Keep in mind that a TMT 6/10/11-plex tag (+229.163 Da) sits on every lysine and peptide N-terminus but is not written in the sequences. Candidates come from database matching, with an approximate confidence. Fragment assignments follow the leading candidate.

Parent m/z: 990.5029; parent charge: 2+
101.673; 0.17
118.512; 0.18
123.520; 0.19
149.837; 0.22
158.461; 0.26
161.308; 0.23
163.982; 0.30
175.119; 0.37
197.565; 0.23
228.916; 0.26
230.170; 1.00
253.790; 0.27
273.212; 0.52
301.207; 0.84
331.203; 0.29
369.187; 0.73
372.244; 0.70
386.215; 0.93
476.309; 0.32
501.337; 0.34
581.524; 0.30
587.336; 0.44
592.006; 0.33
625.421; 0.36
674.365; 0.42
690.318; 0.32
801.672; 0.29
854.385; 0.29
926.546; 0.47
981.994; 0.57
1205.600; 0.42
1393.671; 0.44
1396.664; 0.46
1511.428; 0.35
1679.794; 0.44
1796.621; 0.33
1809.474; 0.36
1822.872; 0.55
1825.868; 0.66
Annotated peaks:
230.170 → intact tag
386.215 → y3
301.207 → b1
369.187 → y3-NH3
372.244 → b2
981.994 → precursor-NH3 2+
273.212 → a1
1396.664 → b11
587.336 → b4
1679.794 → y15
1393.671 → y12
674.365 → b5
1205.600 → y10
175.119 → y1
Hits:
  AASQSTTDYNQVVPNR: 0.99
PTMs: only the fixed ones; Chemical formula: C80[13C]4H135N24[15N]O30; Mass error: +0.1 ppm; Share of listed intensity explained: 51%; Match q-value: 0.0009; Source protein: Rho GTPase-activating protein 21 (ARHGAP21, A0A8C0Q486); Organism: Canis lupus; Residues whose order the peaks leave open: S3-Q4, T7-Q11, P14-N15

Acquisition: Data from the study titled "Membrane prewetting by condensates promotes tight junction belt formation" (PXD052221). This sample is of Canis lupus familiaris origin. Sample conditions: strain: MDCK-II. Digestion protease: trypsin. Acquisition was done on Orbitrap Fusion Lumos.